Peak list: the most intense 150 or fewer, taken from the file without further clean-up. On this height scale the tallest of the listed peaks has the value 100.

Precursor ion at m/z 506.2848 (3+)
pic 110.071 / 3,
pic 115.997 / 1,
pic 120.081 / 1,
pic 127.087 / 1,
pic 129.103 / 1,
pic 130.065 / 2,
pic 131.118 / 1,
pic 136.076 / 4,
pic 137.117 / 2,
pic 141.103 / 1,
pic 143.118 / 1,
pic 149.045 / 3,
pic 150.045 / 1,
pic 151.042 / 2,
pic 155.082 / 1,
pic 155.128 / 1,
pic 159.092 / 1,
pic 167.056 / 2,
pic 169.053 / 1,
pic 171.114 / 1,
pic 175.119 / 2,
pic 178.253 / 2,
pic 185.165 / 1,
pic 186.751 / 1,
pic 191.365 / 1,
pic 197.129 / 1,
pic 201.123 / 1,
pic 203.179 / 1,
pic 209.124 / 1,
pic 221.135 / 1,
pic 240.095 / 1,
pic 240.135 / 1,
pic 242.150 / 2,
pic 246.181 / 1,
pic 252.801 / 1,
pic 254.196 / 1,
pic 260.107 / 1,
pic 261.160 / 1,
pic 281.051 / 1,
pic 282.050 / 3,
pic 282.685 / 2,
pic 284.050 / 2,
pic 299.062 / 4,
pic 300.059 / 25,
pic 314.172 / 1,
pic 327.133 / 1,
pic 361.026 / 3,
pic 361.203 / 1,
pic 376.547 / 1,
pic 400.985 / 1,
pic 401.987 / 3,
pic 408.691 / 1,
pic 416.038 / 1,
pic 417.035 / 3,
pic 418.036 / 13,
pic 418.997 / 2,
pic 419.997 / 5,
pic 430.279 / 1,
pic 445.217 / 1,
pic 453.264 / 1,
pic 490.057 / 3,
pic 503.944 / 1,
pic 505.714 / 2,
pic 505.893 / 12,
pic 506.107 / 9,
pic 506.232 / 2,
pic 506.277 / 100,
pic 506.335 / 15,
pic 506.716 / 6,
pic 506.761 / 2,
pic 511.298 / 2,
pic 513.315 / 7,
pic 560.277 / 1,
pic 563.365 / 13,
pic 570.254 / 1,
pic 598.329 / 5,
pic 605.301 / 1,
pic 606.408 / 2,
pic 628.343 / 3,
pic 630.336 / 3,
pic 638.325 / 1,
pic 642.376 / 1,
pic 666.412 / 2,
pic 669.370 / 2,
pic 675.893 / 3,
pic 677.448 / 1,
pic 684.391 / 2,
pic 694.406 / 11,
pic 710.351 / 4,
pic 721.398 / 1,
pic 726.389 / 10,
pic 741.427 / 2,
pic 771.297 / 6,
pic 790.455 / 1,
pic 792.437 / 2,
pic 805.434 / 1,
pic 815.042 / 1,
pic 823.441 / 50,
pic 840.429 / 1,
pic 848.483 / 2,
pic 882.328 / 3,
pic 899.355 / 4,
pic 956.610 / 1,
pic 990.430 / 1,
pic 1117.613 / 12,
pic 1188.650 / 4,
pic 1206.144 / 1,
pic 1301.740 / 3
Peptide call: K[+8.0142]IAELMPGASGAEVK[+8.0142]
Estimated probability: 99%
Molecular formula: C53[13C]12H113N13[15N]4O21S
Monoisotopic mass: 1515.8302 Da
Bonds covered: 8 of 14
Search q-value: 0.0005
Source protein: 26S proteasome regulatory subunit 8 (PSMC5, P62195)
Location: 346-360
Protein's organism: Homo sapiens
Residues the ladder does not order: K1-L5, G11-E13
Peak assignments: y1-H2O (137.117) | y1 (155.128) | y2 (254.196) | internal IAE (314.172) | y5 (511.298) | b5 (563.365) | y6 (598.329) | a6 (666.412) | y7 (669.370) | b6 (694.406) | y8 (726.389) | y9-H2O (805.434) | y9 (823.441) | b8 (848.483)

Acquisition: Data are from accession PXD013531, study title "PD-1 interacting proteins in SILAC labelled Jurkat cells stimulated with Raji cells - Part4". Sampled organism(s): Homo sapiens. Sample conditions: strain: Jurkat T cells with heavy-labelled Raji B cells; material: PD-1-OST affinity-purified complexes from cell lysate; extract: Strep-Tactin affinity purification. Proteolysis was carried out with trypsin. These spectra were measured on Orbitrap Fusion Lumos. Charge deconvolution was applied to those fragments whose charge was readable.